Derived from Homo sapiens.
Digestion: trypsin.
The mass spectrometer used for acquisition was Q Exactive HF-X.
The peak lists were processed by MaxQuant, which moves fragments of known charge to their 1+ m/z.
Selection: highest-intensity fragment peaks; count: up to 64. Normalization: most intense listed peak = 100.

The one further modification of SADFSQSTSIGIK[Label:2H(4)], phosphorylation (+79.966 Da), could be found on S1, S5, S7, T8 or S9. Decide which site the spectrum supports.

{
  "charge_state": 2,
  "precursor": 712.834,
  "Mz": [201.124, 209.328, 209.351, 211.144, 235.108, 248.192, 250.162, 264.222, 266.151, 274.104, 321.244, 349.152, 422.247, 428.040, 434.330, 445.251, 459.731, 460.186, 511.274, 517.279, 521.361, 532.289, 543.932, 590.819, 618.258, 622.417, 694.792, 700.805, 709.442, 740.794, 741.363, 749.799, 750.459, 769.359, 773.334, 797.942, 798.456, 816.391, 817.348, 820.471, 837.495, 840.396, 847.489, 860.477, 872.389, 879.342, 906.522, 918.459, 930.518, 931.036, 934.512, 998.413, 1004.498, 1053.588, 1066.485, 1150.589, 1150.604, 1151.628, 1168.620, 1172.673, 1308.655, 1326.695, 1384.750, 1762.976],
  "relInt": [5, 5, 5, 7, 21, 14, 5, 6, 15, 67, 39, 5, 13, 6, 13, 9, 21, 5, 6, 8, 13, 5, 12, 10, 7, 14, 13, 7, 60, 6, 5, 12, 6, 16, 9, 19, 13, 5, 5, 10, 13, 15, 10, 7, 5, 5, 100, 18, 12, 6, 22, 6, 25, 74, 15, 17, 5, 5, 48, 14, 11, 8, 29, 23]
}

ion(s): y7 at 709.442 and y8 at 837.495 | fits: S5 | does not fit: S7. y7 at 709.442 and y8 at 837.495 will fit S5 but will not fit T8. Localization to S5 is in line with b3 at 274.104 and y9 at 1004.498; localization to S1 is not. The peptide is SADFS[Phospho]QSTSIGIK[Label:2H(4)], with the modification on S5.

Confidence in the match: 99%
Annotated peaks:
m/z 201.124: internal SI
m/z 264.222: y2
m/z 274.104: b3
m/z 321.244: y3
m/z 434.330: y4
m/z 521.361: y5
m/z 618.258: b6-H3PO4
m/z 709.442: y7
m/z 820.471: y8-NH3
m/z 837.495: y8
m/z 906.522: y9-H3PO4
m/z 1004.498: y9
m/z 1053.588: y10-H3PO4
m/z 1168.620: y11-H3PO4